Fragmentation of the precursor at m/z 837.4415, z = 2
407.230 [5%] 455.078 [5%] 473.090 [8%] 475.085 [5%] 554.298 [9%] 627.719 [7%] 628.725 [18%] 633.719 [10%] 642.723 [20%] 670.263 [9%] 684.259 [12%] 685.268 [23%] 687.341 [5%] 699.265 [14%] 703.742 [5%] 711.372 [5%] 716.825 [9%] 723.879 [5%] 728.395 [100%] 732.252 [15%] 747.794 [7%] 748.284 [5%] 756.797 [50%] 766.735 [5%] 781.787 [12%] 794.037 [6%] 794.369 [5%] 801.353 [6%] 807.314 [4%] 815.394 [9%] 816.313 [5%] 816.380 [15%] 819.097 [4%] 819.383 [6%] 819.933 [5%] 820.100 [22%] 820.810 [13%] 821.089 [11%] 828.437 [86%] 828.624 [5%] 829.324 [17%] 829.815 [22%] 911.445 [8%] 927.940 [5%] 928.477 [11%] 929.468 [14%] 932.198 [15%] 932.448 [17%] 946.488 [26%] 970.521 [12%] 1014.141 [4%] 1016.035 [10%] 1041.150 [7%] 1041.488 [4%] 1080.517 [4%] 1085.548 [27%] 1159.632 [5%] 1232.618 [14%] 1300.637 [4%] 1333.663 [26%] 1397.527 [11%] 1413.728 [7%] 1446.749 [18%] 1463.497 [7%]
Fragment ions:
y6 728.395
prec-H2O²⁺ 828.437
y9 1085.548
y11 1333.663
b8 946.488
y12 1446.749
b7-NH3 816.380
y10 1232.618
b8-NH3 929.468
y8 970.521
b8-H2O 928.477
b7-H2O 815.394
b12 1413.728
y12²⁺ 723.879
y6-NH3 711.372
b6-NH3 687.341
b11 1300.637
Top hit: QVITFDELPEQLNK - high, 99%
Modifications: none
Error: +0.7 ppm
Precursor neutral mass: 1672.868 Da
Stretches of unproven order: Q1-V2, E7-L8, P9-Q11, N13-K14

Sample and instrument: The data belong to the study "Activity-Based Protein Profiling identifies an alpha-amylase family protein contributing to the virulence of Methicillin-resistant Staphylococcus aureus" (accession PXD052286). The analysed material came from Staphylococcus aureus. Sample conditions: strain: USA300 JE2; material: cells; medium: tryptic soy agar with 100 mM MgCl2; time: 24 h growth; extract: streptavidin enrichment of probe-labelled proteins. Digest: trypsin. Fragmentation: CID; instrument: LTQ Orbitrap.